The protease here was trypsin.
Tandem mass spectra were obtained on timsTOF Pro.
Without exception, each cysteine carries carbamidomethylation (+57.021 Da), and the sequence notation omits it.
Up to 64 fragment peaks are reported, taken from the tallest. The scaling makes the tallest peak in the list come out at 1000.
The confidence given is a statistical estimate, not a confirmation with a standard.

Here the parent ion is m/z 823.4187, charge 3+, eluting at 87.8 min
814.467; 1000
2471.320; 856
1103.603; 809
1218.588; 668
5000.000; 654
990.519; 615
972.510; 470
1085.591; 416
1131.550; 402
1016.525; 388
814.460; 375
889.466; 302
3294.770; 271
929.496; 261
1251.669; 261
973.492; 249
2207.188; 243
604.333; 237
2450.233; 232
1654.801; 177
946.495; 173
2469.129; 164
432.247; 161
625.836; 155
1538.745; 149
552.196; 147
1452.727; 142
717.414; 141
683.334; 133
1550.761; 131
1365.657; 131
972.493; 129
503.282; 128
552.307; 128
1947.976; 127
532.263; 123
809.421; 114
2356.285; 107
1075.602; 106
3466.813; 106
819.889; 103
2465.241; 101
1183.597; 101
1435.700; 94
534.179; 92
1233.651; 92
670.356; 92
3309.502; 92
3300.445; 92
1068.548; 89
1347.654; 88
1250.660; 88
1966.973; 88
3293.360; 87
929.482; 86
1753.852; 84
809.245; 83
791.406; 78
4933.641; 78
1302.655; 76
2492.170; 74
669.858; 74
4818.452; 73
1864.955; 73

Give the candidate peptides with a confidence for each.
- NFNRPFLTLFSDSDPITAGLDK (confidence 0.99)

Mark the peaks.
mz,ion
814.47,y8
1103.60,b9
1218.59,y12
990.52,b8
972.51,b8-H2O
1085.59,b9-H2O
1131.55,y11
1016.53,y10
889.47,b7
929.50,y9
973.49,b8-NH3
604.33,y6
1654.80,b14
432.25,y4
625.84,b10²⁺
1452.73,b12
717.41,y7
683.33,y13²⁺
1365.66,y13
503.28,y5
552.31,b9²⁺
1947.98,b17-H2O
532.26,b4
1075.60,a9
1435.70,b12-NH3
1233.65,b10-NH3
1347.65,y13-H2O
1250.66,b10
1864.96,b16

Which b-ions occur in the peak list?
b4, b7, b8, b9, b10, b12, b14 and b16.

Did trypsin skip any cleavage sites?
It has none.

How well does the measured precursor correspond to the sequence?
The m/z calculates to 823.4201, so the error is -1.6 ppm.

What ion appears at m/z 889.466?
At m/z 889.466 the ion is b7, which denotes the first 7 residues (NFNRPFL), charge 1+.